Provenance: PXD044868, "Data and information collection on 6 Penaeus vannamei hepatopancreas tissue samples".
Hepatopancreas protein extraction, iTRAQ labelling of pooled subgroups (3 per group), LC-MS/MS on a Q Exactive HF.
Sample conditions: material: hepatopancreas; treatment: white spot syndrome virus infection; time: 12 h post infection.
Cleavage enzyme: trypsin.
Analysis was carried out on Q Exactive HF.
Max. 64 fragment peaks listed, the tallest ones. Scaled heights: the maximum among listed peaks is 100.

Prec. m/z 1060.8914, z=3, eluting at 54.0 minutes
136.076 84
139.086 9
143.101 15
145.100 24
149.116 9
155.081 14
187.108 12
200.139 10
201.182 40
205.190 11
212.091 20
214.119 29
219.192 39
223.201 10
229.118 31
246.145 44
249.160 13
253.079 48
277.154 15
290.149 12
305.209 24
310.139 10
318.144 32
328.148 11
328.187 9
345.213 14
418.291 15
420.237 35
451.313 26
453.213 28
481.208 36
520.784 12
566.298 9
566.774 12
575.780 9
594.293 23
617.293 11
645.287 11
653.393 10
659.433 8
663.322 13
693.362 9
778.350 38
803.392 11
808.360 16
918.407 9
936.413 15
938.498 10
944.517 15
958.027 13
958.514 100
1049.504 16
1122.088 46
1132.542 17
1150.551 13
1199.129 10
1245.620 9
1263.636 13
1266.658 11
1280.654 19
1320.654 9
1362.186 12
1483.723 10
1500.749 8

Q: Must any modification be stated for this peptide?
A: Yes: an iTRAQ 8-plex tag on the N-terminus and an iTRAQ 8-plex tag on K12.

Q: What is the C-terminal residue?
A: Leucine or isoleucine, written L/I.

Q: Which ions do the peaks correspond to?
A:
- 246.15: y2 +NL
- 345.21: y3 +V
- 938.50: y8
- 420.24: b1 +[iTRAQ8plex]-D
- 663.32: b3 +NE
- 778.35: b4 +D
- 936.41: b6 +GT
- 1049.50: b7 +L
- 1150.55: b8 +T
- 1263.64: b9 +I
- 1320.65: b10 +G
- 1483.72: b11 +Y
- 958.51: b12 2+ +K[iTRAQ8plex]
- 1122.09: b15 2+ +PTE
- 1199.13: b17 2+ +PG
- 1280.65: b18 2+ +Y
- 1362.19: b19 2+ +Y
- 229.12: y2-NH3
- 328.19: y3-NH3
- 918.41: b6-H2O
- 1132.54: b8-H2O
- 1245.62: b9-H2O
- 155.08: int(PG)
- 214.12: int(VN)
- 249.16: int(YI-CO)
- 277.15: int(YI)
- 310.14: int(PTE-H2O)
- 318.14: int(PGY)
- 328.15: int(PTE)
- 481.21: int(PGYY)
- 594.29: int(PGYYI)
- 645.29: int(PTEPGY)
- 653.39: int(GYK[iTRAQ8plex])
- 693.36: int(PGYYIV)
- 136.08: immonium Y

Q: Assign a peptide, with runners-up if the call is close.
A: {"[iTRAQ8plex]-DNEDGTLTIGYK[iTRAQ8plex]PTEPGYYIVNL": "almost certain, 99%"}

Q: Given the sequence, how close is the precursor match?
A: The theoretical value, m/z 1060.8902, yields a relative error of +1.1 ppm.

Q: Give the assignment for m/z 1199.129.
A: For m/z 1199.129, the assignment is b17 2+: the first 17 residues (DNEDGTLTIGYKPTEPG), charge 2+.

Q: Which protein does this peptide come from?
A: Putative filamin-A isoform X4 (C7M84_021889, A0A3R7Q393), residues 367 to 389.

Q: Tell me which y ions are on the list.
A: y2, y3 and y8.